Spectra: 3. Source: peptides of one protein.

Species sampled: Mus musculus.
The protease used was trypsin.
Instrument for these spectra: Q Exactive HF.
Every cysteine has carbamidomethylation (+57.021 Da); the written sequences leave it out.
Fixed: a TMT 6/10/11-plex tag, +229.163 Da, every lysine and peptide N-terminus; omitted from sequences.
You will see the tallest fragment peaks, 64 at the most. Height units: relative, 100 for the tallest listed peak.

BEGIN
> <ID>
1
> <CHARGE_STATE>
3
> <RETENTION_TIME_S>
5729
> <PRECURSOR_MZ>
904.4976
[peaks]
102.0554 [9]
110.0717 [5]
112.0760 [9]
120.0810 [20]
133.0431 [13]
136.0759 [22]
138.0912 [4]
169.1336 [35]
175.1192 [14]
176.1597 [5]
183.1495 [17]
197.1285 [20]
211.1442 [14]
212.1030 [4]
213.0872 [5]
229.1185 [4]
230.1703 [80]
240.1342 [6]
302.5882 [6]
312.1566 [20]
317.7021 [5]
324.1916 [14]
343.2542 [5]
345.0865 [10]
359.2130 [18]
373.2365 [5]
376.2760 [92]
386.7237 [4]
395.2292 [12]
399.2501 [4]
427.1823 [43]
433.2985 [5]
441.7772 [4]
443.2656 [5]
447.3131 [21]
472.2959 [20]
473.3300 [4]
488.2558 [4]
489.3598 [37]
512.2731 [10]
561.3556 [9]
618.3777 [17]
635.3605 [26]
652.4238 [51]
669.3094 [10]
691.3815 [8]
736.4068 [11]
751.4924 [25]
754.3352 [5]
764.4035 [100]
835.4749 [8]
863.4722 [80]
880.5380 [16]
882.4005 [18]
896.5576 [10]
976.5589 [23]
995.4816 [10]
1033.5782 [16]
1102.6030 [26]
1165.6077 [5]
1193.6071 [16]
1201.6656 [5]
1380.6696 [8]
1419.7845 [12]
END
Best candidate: ELYEVLGCVPVDDLEVYLK
Chance of being right: 0.99
Annotated peaks:
376.28 y1
489.36 y2
652.42 y3
751.49 y4
880.54 y5
1419.78 y10
359.21 b1
472.30 b2
635.36 b3
764.40 b4
863.47 b5
976.56 b6
1033.58 b7
1193.61 b8
736.41 a4
835.47 a5
1165.61 a8
169.13 internal VP-CO
197.13 internal VP
229.12 internal EV
312.16 internal PVD
427.18 internal PVDD
669.31 internal PVDDLE
102.06 Imm-E
133.04 Imm-C(cam)
136.08 Imm-Y
230.17 intact tag

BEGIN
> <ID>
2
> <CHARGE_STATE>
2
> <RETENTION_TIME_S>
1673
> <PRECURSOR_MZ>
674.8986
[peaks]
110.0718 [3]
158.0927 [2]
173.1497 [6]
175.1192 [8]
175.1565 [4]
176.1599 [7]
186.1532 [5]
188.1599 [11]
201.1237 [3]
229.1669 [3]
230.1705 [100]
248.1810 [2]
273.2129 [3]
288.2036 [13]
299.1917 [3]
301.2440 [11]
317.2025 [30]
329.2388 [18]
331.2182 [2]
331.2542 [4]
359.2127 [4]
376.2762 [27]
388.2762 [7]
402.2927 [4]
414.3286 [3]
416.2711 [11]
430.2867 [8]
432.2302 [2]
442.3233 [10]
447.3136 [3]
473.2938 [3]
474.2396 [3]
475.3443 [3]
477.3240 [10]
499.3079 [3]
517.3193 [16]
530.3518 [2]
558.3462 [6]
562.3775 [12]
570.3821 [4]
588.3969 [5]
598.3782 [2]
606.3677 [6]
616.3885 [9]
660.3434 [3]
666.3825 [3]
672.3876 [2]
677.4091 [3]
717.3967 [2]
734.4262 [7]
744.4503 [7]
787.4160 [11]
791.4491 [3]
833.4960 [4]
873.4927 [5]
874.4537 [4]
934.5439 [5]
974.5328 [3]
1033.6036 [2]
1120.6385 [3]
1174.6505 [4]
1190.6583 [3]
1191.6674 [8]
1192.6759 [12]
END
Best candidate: SLQNDSVK
Chance of being right: 0.99
Annotated peaks:
376.28 y1
475.34 y2
562.38 y3
677.41 y4
791.45 y5
317.20 b1
430.29 b2
558.35 b3
672.39 b4
787.42 b5
874.45 b6
402.29 a2
530.35 a3
666.38 p-NH3 2+
230.17 intact tag

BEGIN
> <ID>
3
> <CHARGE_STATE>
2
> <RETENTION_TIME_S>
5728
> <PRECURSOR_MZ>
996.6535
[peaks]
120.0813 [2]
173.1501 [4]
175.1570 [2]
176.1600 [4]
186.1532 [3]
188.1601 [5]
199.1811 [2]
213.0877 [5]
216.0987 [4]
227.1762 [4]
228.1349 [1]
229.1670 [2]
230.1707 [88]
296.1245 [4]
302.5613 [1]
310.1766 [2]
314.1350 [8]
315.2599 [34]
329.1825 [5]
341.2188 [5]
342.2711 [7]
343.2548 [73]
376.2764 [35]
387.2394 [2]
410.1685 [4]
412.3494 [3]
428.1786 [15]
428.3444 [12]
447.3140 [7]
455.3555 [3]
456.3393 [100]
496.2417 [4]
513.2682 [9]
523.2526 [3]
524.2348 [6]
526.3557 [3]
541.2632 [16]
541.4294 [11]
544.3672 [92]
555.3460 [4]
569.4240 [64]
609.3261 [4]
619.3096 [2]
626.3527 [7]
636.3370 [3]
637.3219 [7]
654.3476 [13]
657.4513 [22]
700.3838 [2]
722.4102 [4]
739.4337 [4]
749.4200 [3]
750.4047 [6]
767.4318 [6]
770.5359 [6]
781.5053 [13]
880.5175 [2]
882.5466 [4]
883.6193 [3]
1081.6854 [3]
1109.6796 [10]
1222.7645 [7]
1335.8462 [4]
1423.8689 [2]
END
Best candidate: ILLPDTNLLLLPAK
Chance of being right: 0.99
Annotated peaks:
376.28 y1
447.31 y2
544.37 y3
657.45 y4
770.54 y5
883.62 y6
1423.87 y11
343.25 b1
456.34 b2
569.42 b3
781.51 b5
882.55 b6
1109.68 b8
1222.76 b9
1335.85 b10
526.36 y3-H2O
315.26 a1
428.34 a2
541.43 a3
1081.69 a8
199.18 internal LL-CO
213.09 internal PD
216.10 internal TN
227.18 internal LL
228.13 internal NL
296.12 internal PDT-H2O
314.14 internal PDT
329.18 internal TNL
341.22 internal NLL
428.18 internal PDTN
541.26 internal PDTNL
654.35 internal PDTNLL
230.17 intact tag

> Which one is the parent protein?
Sacsin (Sacs, Q9JLC8).